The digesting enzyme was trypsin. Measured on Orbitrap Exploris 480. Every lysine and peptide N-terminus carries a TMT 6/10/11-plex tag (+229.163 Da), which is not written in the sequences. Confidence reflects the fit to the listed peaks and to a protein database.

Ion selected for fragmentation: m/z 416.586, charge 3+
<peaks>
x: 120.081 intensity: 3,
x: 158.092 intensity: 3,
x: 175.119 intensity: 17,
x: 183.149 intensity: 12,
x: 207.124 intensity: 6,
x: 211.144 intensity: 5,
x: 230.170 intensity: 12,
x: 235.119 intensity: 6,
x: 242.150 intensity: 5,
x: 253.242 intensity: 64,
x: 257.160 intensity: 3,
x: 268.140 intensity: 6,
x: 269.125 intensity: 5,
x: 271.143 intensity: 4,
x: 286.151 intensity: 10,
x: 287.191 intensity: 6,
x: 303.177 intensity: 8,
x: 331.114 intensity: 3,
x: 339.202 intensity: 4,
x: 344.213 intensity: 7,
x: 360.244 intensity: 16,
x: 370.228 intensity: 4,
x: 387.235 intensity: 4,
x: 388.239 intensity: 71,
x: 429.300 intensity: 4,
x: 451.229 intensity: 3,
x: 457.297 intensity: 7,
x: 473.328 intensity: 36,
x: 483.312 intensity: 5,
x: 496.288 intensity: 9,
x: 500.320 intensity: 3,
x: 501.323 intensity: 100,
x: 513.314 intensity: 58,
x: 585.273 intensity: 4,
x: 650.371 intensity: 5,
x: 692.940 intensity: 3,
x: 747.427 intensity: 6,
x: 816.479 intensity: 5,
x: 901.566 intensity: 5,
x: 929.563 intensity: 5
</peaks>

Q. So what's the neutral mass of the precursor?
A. Taking the proton mass 1.00728 off the m/z and then multiplying by 3 gives 1246.736 Da.

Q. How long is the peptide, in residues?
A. The peptide is 9 residues long.

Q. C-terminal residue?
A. Residue: arginine (R).

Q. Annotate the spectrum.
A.
- y1, 175.119
- y2, 303.177
- y4, 513.314
- y4++, 257.160
- y5, 650.371
- y6, 747.427
- b1, 287.191
- b2, 388.239
- b3, 501.323
- y1-NH3, 158.092
- y2-NH3, 286.151
- y4-NH3, 496.288
- b2-H2O, 370.228
- b3-H2O, 483.312
- a2, 360.244
- a3, 473.328
- internal-LP-CO, 183.149
- internal-PH-CO, 207.124
- internal-LP, 211.144
- internal-PH, 235.119
- internal-LQ, 242.150
- internal-PLQ, 339.202
- tag ion, 230.170

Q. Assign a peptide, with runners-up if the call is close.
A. GTLPHPLQR
Assignment confidence: 0.99

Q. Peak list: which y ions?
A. y1, y2, y4, y5 and y6.

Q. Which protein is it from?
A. Epithelial sodium channel subunit alpha (SCNN1A, P37088), residues 182 to 190.

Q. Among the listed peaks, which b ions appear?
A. b1, b2 and b3.

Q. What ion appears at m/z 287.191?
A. Assignment for m/z 287.191: b1, i.e. the first residue (G), charge 1+.